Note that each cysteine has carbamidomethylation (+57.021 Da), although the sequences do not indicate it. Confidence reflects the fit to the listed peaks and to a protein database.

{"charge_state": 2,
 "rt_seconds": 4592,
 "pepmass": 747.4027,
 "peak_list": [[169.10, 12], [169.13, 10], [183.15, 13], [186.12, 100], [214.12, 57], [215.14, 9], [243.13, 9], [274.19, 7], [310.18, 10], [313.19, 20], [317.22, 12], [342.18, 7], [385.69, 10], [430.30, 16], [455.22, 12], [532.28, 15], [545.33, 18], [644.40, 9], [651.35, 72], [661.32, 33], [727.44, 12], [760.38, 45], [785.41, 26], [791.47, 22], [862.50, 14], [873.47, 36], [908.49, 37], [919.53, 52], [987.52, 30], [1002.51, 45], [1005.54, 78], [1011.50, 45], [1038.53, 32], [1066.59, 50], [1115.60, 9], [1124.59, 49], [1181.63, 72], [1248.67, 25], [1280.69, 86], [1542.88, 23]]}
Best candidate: NVVDFGAFVDLGIK (99%)
Mods: none | Molecular formula: C70H108N16O20 | Calculated mass: 1492.7926 Da | Mass error: -1.2 ppm | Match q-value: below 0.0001 | Order not shown by the fragments: N1-V2, G12-K14
Peaks accounted for:
| m/z | ion |
|---|---|
| 317.22 | y3 |
| 430.30 | y4 |
| 545.33 | y5 |
| 644.40 | y6 |
| 791.47 | y7 |
| 862.50 | y8 |
| 919.53 | y9 |
| 1066.59 | y10 |
| 1181.63 | y11 |
| 1280.69 | y12 |
| 214.12 | b2 |
| 313.19 | b3 |
| 186.12 | a2 |

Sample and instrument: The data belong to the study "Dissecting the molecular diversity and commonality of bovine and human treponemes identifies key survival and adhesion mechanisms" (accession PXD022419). Sample details: organism: Treponema phagedenis; material: cell pellet. Protease used: trypsin. MS/MS acquired on Q Exactive.